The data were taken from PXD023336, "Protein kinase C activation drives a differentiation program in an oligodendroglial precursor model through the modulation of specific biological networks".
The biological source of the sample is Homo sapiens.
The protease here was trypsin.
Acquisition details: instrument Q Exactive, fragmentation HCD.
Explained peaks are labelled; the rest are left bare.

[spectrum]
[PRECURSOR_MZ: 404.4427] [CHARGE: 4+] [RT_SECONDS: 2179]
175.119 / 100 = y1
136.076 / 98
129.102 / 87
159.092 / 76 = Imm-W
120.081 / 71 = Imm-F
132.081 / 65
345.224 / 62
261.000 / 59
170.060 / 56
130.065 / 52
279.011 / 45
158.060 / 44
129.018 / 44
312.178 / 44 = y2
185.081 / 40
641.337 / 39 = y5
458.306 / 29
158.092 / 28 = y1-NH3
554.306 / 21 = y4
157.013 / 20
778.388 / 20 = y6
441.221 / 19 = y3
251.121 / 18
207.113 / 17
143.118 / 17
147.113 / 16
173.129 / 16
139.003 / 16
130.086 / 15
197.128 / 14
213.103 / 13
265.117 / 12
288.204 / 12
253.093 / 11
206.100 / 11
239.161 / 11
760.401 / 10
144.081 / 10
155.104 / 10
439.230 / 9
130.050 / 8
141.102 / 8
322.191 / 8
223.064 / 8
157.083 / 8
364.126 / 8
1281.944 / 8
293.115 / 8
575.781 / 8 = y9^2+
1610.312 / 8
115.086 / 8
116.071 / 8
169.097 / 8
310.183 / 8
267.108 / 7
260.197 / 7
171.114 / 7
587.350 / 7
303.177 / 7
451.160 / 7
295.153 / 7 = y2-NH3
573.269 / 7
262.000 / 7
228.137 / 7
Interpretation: WMFKEDHSLEHR
Confidence: 0.99
PTMs: none
Molecular formula: C72H103N21O20S
Share of listed intensity explained: 28%
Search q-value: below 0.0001
Species: Homo sapiens
Neutral mass: 1613.742 Da
Residues the ladder does not order: W1-F3, K4-D6